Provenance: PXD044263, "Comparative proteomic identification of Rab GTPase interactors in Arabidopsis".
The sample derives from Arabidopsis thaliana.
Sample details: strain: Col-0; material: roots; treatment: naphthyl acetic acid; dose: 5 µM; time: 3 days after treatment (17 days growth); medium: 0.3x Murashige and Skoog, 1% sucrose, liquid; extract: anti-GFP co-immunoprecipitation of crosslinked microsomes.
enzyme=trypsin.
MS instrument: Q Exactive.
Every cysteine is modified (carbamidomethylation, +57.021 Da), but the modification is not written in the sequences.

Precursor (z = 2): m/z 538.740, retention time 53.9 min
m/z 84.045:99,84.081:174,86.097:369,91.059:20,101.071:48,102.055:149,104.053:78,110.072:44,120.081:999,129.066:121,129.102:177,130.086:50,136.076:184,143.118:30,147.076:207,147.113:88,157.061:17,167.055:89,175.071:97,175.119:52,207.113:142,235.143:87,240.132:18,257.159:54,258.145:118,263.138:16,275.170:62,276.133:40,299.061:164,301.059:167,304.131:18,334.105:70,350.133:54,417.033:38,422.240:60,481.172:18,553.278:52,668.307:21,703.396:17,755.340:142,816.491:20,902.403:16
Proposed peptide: SSFSDMFQK (prob. 0.99)
Modifications: none | Chemical formula: C47H69N11O16S | Theoretical neutral mass: 1075.4644 Da | Intensity explained: 62% | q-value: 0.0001 | Neutral mass: 1075.465 Da
Fragment ions: 147.113 y1, 275.170 y2, 422.240 y3, 553.278 y4, 668.307 y5, 755.340 y6, 902.403 y7, 175.071 b2, 129.102 y1-H2O, 130.086 y1-NH3, 257.159 y2-H2O, 258.145 y2-NH3, 157.061 b2-H2O, 304.131 b3-H2O, 147.076 a2, 276.133 int. FQ, 334.105 int. SDM, 350.133 int. FSD, 481.172 int. FSDM, 84.045 imm Q-NH3, 84.081 imm K-NH3, 101.071 imm Q, 104.053 imm M, 120.081 imm F